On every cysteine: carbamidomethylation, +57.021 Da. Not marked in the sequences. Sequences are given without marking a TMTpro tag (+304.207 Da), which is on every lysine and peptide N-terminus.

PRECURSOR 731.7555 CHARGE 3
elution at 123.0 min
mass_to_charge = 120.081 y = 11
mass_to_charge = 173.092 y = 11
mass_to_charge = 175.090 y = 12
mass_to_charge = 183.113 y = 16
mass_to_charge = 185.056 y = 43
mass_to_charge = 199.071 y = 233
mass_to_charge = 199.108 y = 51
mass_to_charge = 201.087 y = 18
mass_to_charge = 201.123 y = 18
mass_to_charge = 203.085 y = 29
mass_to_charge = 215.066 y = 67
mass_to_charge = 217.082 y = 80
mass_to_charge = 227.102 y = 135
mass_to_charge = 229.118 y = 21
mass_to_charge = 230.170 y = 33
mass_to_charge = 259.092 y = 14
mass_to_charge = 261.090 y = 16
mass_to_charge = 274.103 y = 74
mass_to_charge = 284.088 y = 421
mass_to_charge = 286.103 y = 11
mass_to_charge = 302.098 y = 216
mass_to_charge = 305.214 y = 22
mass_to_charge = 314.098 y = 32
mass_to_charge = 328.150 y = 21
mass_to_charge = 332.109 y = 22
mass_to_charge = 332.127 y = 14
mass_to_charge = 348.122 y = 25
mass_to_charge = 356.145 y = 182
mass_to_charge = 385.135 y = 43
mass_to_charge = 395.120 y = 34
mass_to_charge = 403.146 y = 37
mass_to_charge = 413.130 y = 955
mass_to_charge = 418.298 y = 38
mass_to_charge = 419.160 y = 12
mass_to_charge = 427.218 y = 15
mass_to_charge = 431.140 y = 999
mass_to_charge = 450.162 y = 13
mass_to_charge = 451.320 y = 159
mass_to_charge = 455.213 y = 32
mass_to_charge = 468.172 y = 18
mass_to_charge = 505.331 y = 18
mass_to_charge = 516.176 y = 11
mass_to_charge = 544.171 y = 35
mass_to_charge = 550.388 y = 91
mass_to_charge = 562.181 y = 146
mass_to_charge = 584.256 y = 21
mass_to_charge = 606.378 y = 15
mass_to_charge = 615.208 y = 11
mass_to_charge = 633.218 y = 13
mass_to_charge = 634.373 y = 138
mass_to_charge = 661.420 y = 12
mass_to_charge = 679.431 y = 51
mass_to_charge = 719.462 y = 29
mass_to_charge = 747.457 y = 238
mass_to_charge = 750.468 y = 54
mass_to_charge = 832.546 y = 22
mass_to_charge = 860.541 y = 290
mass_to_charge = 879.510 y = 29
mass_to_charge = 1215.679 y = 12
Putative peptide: LSELLPEEVEAEVK (confident, 99%)
Elemental formula: C86[13C]14H167N17[15N]4O32
Calculated mass: 2192.2437 Da
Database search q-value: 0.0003
Measured neutral mass: 2192.245 Da
Residues the ladder does not order: P6-E8
Peak assignments:
  305.214 whole tag
  356.145 int(PEE)
  418.298 b(1)
  451.320 y(1)
  455.213 int(PEEV)
  505.331 b(2)
  550.388 y(2)
  584.256 int(PEEVE)
  606.378 a(3)
  634.373 b(3)
  661.420 y(3)-H2O
  679.431 y(3)
  719.462 a(4)
  747.457 b(4)
  750.468 y(4)
  832.546 a(5)
  860.541 b(5)
  879.510 y(5)
  1215.679 b(8)

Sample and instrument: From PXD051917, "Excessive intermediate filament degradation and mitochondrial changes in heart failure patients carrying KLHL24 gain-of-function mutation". Sample origin: Homo sapiens. For digestion, trypsin was used. These are HCD spectra acquired on Orbitrap Exploris 480.